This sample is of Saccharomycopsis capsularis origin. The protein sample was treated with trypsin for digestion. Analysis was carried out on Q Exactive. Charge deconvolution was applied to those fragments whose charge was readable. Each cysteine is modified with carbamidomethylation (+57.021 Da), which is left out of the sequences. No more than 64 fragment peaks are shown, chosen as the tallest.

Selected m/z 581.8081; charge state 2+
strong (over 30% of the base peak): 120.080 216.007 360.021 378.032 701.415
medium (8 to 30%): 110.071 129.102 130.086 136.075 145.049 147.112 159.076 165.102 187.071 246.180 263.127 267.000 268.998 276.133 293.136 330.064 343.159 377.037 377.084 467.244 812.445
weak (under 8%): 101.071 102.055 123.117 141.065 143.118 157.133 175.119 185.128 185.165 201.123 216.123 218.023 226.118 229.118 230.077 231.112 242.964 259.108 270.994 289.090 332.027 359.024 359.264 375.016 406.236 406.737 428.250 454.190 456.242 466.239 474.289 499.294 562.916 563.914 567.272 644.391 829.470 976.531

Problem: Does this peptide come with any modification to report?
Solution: None to report.

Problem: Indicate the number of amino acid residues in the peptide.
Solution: Peptide length = 11 residues.

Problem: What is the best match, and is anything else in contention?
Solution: {"GEFQGGLDIVK": "confident"}

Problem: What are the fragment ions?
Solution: 147.112: y1, 246.180: y2, 359.264: y3, 474.289: y4, 644.391: y6, 701.415: y7, 829.470: y8, 976.531: y9, 187.071: b2, 129.102: y1-18, 130.086: y1-17, 812.445: y8-17, 406.236: y8-18^2+, 159.076: a2, 343.159: internal-GGLD, 101.071: imm(Q), 102.055: imm(E), 120.080: imm(F), 406.737: y8-18^2+ 13C

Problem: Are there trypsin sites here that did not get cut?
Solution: It has none.

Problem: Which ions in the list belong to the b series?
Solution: b2.

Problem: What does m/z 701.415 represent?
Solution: m/z 701.415 is labelled y7, which refers to the last 7 residues (GGLDIVK), charge 1+.

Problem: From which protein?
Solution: Monothiol glutaredoxin (DASC09_064200, A0AAV5QX73, Saccharomycopsis crataegensis), residues 233 to 243.